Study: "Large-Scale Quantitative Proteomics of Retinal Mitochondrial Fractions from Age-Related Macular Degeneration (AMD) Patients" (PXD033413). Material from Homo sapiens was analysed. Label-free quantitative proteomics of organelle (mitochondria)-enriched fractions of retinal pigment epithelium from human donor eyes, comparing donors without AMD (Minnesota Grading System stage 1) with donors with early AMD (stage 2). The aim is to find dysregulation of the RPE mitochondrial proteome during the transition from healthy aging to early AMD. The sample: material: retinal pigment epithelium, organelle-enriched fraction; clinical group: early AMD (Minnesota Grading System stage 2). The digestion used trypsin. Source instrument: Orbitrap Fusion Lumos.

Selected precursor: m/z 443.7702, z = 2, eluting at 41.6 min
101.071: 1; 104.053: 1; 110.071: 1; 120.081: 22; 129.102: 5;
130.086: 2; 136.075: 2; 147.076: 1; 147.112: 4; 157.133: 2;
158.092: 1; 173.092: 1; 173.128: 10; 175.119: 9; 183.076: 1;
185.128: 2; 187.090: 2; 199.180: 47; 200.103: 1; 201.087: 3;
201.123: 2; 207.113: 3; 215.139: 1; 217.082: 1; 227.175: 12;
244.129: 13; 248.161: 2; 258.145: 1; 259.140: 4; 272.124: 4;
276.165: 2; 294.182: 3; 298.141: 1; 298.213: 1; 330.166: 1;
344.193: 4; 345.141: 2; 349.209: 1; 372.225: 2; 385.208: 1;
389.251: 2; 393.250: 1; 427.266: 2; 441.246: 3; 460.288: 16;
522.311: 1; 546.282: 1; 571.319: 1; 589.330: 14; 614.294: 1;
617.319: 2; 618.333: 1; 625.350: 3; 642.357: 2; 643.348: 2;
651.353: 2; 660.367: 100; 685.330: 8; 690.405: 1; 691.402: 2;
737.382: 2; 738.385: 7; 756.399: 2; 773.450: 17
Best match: IIAEALTR
Confidence in the match: firm
Chemical formula: C39H71N11O12
Monoisotopic mass: 885.5284 Da
Share of listed intensity explained: 66%
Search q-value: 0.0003
Protein match: BOS complex subunit NCLN (NCLN, Q969V3)
Position in protein: 417-424
Protein's organism: Homo sapiens
Stretches of unproven order: none
Peak identities:
y1: 175.12
y2: 276.17
y3: 389.25
y4: 460.29
y5: 589.33
y6: 660.37
y7: 773.45
b2: 227.18
b3: 298.21
y1-NH3: 158.09
y2-NH3: 259.14
y3-NH3: 372.23
y5-H2O: 571.32
y6-H2O: 642.36
a2: 199.18
int IA-CO: 157.13
int AE-CO: 173.09
int AE-H2O: 183.08
int IA: 185.13
int AE: 201.09
int LT: 215.14
int AEA: 272.12
int IAEA: 385.21